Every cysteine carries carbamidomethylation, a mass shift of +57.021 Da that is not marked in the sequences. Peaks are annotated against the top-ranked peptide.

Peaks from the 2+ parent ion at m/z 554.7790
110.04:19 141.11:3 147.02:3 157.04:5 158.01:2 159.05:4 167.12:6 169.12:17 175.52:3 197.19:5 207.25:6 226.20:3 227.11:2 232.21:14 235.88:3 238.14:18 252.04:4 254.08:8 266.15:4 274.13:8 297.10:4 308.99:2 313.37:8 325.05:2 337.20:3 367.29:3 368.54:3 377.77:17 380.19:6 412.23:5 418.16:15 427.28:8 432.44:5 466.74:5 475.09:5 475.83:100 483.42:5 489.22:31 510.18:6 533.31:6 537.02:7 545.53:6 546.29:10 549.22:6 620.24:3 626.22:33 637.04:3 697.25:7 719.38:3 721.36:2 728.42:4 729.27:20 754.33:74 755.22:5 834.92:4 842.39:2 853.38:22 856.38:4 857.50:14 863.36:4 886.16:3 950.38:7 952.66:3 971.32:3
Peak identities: y2 +GR at 232.21, y4 +GE at 418.16, y5 +A at 489.22, y6 +H at 626.22, y7 +A at 697.25, y8 +G at 754.33, y8^2 at 377.77, y9 +V at 853.38, y10 +P at 950.38, y10^2 at 475.83, b2 +AS at 159.05, b5 +PVG at 412.23, b7 +AH at 620.24, y1-H2O at 157.04, b2-H2O at 141.11, b3-H2O at 238.14, b4-H2O at 337.20, imm(H) at 110.04, y8 M+1 at 755.22
Top hit: ASPVGAHAGEGR (high, 99%)
Mods: none | Monoisotopic mass: 1107.5421 Da | Mass error: +1.2 ppm | Cleavages seen: 8 of 11 | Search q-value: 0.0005 | Precursor neutral mass: 1107.543 Da | Order not shown by the fragments: A1-S2, G9-E10, G11-R12

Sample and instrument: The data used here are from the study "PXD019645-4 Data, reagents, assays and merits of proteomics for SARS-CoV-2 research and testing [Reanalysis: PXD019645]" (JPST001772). enzyme=trypsin. Run on Orbitrap Fusion Lumos. Fragment m/z values are accurate only to about 0.5.